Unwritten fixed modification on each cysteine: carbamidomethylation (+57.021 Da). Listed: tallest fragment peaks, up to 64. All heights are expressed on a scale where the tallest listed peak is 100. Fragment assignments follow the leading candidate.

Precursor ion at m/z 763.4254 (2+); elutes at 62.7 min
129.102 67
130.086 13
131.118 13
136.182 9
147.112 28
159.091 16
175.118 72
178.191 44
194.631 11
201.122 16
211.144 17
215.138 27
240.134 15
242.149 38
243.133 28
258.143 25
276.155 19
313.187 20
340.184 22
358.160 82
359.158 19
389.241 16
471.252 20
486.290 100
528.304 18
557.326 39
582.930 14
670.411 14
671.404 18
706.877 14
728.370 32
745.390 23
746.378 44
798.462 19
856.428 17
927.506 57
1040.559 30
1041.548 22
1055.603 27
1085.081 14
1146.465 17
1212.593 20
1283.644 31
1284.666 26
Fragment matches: y1 +K (147.11), y2 +E (276.16), y3 +L (389.24), y4 +P (486.29), y5 +A (557.33), y6 +L (670.41), y7 +Q (798.46), y8 +E (927.51), y9 +K (1055.60), y9++ (528.30), y12++ +EDL (706.88), b2 +LE (243.13), b3 +D (358.16), b4 +L (471.25), b6 +KE (728.37), b7 +Q (856.43), b9 +LA (1040.56), y1-H2O (129.10), y1-NH3 (130.09), y2-H2O (258.14), a2 (215.14), internal PL (211.14), internal QL (242.15), internal QLA (313.19), internal PLE (340.18)
Suggested sequence: LEDLKEQLAPLEK
How sure: 99%
Mods: none
Chemical formula: C68H116N16O23
Precursor mass error: -2.4 ppm
Matched intensity: 64%
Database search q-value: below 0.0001
Source protein: Calcium uniporter protein, mitochondrial (MCU, Q8NE86)
Residues: 207-219
Order not shown by the fragments: none

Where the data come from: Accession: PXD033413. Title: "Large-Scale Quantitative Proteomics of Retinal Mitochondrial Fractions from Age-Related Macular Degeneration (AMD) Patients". The biological material was derived from Homo sapiens. Sample details: material: retinal pigment epithelium, organelle-enriched fraction; clinical group: early AMD (Minnesota Grading System stage 2). The digesting enzyme was trypsin. The instrument used was Orbitrap Fusion Lumos.